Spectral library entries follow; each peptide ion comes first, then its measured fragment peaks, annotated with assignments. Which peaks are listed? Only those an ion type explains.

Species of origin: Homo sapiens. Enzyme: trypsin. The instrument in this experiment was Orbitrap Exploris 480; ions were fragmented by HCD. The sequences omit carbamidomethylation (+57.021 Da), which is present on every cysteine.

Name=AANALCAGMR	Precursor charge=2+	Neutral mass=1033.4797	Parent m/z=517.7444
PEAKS
'115.086','185'(a2) '129.066','20'(internal AG) '143.081','192'(b2) '158.092','96'(y1-NH3) '175.118','92'(y1)
'186.087','162'(internal AN) '257.124','315'(b3) '299.172','76'(internal NAL) '300.167','82'(a4) '306.159','24'(y2)
'328.161','220'(b4) '354.172','27'(y6^2+) '363.179','121'(y3) '370.207','35'(internal ANAL) '389.684','19'(y7^2+)
'413.251','32'(a5) '424.220','36'(b5-NH3) '434.217','212'(y4) '441.245','37'(b5) '446.712','22'(y8^2+)
'482.229','19'(y9^2+) '508.746','19'(p-H2O^2+) '577.222','45'(y5-NH3) '594.247','999'(y5) '707.331','756'(y6)
'778.367','386'(y7) '875.385','70'(y8-NH3) '892.410','329'(y8) '946.425','23'(y9-NH3) '963.447','26'(y9)
//
Match confidence: high